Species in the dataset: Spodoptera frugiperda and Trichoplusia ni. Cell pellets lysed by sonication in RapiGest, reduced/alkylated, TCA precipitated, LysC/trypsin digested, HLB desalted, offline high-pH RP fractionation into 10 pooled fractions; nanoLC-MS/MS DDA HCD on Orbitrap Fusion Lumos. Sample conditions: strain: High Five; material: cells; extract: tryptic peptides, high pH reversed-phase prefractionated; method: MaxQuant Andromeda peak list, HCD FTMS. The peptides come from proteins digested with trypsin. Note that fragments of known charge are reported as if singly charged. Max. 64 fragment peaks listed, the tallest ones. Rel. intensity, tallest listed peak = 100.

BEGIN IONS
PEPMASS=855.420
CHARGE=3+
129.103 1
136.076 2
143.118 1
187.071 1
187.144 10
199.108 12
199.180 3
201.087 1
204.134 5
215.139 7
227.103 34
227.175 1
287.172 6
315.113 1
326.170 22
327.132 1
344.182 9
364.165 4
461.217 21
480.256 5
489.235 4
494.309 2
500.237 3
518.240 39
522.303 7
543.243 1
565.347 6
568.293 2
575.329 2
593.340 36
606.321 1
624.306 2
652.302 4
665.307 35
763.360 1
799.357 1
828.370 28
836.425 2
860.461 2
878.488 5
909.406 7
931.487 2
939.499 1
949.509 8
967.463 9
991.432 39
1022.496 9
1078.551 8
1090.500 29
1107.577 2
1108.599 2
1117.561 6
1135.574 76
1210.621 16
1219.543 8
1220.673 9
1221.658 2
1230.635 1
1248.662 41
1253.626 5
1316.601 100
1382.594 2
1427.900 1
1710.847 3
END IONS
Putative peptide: LLGTHAPSTAEGIPEVYYFGPC[Carbamidomethyl]GK (confidence 99%)
Formula: C117H174N28O35S | Monoisotopic mass: 2563.2417 Da | Bond coverage: 16 of 23 | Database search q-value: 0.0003 | Precursor neutral mass: 2563.238 Da
Annotated peaks: {"y2": 204.134, "y3": 364.165, "y4": 461.217, "y5": 518.240, "y6": 665.307, "y7": 828.370, "y8": 991.432, "y9": 1090.500, "y10": 1219.543, "y11": 1316.601, "b2": 227.175, "b5": 522.303, "b6": 593.340, "b10": 949.509, "b11": 1078.551, "b12": 1135.574, "b12(2+)": 568.293, "b13": 1248.662, "y1-H2O": 129.103, "b6-H2O": 575.329, "b9-H2O": 860.461, "b12-H2O": 1117.561, "a2": 199.180, "a5": 494.309, "a6": 565.347, "a12": 1107.577, "internal EG": 187.071, "internal PE-CO": 199.108, "internal AE": 201.087, "internal PE": 227.103, "internal GPC[Carbamidomethyl]": 315.113, "internal PEV": 326.170, "internal YY": 327.132, "internal PEVY": 489.235, "internal PSTAEG": 543.243, "internal PEVYY": 652.302, "immonium Y": 136.076}